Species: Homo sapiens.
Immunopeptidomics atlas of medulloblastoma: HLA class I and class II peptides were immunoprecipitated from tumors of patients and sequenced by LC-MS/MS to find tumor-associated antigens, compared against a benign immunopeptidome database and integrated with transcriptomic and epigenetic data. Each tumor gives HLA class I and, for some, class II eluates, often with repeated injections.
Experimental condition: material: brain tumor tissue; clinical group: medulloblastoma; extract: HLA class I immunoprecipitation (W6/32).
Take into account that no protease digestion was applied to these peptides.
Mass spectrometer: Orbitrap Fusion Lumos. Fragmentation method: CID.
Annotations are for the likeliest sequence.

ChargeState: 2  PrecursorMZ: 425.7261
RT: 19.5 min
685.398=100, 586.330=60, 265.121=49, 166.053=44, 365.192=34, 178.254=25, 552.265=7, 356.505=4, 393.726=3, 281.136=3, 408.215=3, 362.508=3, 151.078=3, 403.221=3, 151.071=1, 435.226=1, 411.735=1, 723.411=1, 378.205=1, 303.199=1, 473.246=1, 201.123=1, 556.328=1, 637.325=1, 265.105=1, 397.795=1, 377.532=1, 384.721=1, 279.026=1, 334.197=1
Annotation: 166.05 y1 +M[Oxidation]; 265.12 y2 +V; 378.21 y3 +I; 435.23 y4 +G; 637.33 y6 +TT; 473.25 b5; 586.33 b6 +I; 685.40 b7 +V; 201.12 y2-CH4SO; 334.20 b7-H2O 2+; 393.73 precursor-CH4SO 2+
Possible peptides:
1) GRTTGIVM[Oxidation], almost certain, 99%
Modifications: oxidation on M8
Molecular formula: C34H63N11O12S
Mass error: -0.2 ppm
Share of listed intensity explained: 73%
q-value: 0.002
Precursor neutral mass: 849.438 Da
Order not fixed by the main ion series: G1-R2